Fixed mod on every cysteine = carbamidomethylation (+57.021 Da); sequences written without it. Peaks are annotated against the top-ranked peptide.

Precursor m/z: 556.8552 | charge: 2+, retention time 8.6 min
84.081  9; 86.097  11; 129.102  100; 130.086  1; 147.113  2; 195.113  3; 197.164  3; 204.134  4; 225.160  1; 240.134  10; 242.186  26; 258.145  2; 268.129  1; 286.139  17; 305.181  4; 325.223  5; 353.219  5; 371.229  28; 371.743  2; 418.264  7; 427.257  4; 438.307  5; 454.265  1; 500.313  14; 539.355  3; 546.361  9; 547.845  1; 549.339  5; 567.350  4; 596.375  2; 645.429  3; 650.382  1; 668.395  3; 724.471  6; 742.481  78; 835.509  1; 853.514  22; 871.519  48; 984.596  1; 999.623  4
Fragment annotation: y1 +K (147.113), y2 +G (204.134), y3 +T (305.181), y4 +L (418.264), y5 +K (546.361), y6 +V (645.429), y7 +P (742.481), y7^2 (371.743), y8 +E (871.519), y9 +K (999.623), y9^2 (500.313), b2 +IK (242.186), b3 +E (371.229), b5 +PV (567.350), y1-H2O (129.102), y1-NH3 (130.086), y7-H2O (724.471), y8-H2O (853.514), y8-H2O^2 (427.257), b2-NH3 (225.160), b3-H2O (353.219), b5-H2O (549.339), a5 (539.355), prec-H2O^2 (547.845), int KE-H2O (240.134), int KE (258.145), int PVK (325.223), int PVKL (438.307), int KEPV (454.265), int PVKLTG (596.375), immonium K-NH3 (84.081), immonium L/I (86.097)
Putative IDs: {"IKEPVKLTGK": "almost certain, 99%"}
PTMs: none
Elemental formula: C51H93N13O14
Cleavages seen: 9 of 9
Neutral mass: 1111.696 Da

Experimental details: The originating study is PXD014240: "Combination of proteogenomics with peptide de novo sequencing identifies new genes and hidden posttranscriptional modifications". Organism(s): Sordaria macrospora. Experimental condition: strain: R19027 (wild type); genotype: wild type; genome: PRJNA391581; material: mycelium; time: 7 days; medium: BMM liquid medium; method: trypsin digestion, pH 8. Proteins were subjected to digestion with trypsin.